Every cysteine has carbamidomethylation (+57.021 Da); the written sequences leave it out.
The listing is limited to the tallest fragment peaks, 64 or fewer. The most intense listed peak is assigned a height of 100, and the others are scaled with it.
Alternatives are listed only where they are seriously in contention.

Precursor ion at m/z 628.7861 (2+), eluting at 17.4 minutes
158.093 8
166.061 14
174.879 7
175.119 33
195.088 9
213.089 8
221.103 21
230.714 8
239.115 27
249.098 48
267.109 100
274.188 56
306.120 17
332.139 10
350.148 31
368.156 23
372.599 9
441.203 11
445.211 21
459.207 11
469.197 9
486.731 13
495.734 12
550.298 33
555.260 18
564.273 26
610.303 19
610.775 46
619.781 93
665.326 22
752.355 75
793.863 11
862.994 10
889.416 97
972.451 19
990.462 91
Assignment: EHTHSDFEVR (99%)
Chemical formula: C53H77N17O19; Calculated monoisotopic mass: 1255.5582 Da; Precursor error: -0.4 ppm; Matched intensity: 77%; Bond coverage: 7 of 9; Source protein: Acireductone dioxygenase (mtnD, O67785); Residues: 94-103; Taxon: Aquifex aeolicus
Matched peaks: y1 at 175.119; y2 at 274.188; y4 at 550.298; y5 at 665.326; y6 at 752.355; y7 at 889.416; y7++ at 445.211; y8 at 990.462; y8++ at 495.734; b2 at 267.109; b3 at 368.156; y1-NH3 at 158.093; y8-H2O at 972.451; y8-H2O++ at 486.731; y9-H2O++ at 555.260; b2-H2O at 249.098; b3-H2O at 350.148; a2 at 239.115; prec-H2O++ at 619.781

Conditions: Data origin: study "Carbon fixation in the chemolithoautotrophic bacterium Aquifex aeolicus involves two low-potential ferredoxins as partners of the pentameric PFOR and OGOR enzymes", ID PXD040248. Biological source: Aquifex aeolicus. Sample details: strain: VF5; material: cells; medium: SME mineral medium with thiosulfate under H2/CO2; time: late exponential phase; extract: total protein extract (5% SDS), S-Trap digestion. The protein sample was treated with trypsin for digestion. The peptide ions were fragmented by HCD; the mass spectrometer was Q Exactive.